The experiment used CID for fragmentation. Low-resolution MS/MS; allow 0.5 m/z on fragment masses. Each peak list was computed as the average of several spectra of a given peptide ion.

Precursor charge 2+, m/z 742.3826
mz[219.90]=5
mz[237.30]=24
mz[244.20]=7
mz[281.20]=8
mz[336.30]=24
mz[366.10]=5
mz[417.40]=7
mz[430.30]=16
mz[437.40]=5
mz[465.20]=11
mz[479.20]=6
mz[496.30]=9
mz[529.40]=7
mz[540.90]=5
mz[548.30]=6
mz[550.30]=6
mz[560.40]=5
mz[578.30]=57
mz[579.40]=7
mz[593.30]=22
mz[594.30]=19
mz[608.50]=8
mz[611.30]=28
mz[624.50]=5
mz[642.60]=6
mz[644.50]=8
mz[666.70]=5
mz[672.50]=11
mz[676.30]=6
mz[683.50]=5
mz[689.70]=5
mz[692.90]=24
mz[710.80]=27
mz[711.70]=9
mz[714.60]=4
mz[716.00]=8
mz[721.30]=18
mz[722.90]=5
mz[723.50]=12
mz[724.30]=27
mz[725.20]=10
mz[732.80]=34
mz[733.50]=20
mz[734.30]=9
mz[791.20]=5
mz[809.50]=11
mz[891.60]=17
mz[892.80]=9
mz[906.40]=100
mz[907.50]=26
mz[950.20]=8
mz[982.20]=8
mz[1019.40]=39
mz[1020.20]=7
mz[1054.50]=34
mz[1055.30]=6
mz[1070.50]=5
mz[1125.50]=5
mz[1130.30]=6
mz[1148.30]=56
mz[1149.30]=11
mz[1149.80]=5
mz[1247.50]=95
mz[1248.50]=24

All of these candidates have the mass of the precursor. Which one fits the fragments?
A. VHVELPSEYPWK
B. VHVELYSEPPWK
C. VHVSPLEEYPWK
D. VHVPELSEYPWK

Option A.

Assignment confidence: near certain
Matched peaks:
m/z 430.30: y3
m/z 593.30: y4
m/z 809.50: y6
m/z 906.40: y7
m/z 1019.40: y8
m/z 1148.30: y9
m/z 1247.50: y10
m/z 624.50: y10^2
m/z 692.90: y11^2
m/z 237.30: b2
m/z 336.30: b3
m/z 465.20: b4
m/z 578.30: b5
m/z 891.60: b8
m/z 1054.50: b9
m/z 791.20: y6-18
m/z 560.40: b5-18
m/z 550.30: a5
m/z 733.50: parent-18^2
m/z 579.40: b5 isotope
m/z 907.50: y7 isotope
m/z 1055.30: b9 isotope
m/z 1149.30: y9 isotope
m/z 1248.50: y10 isotope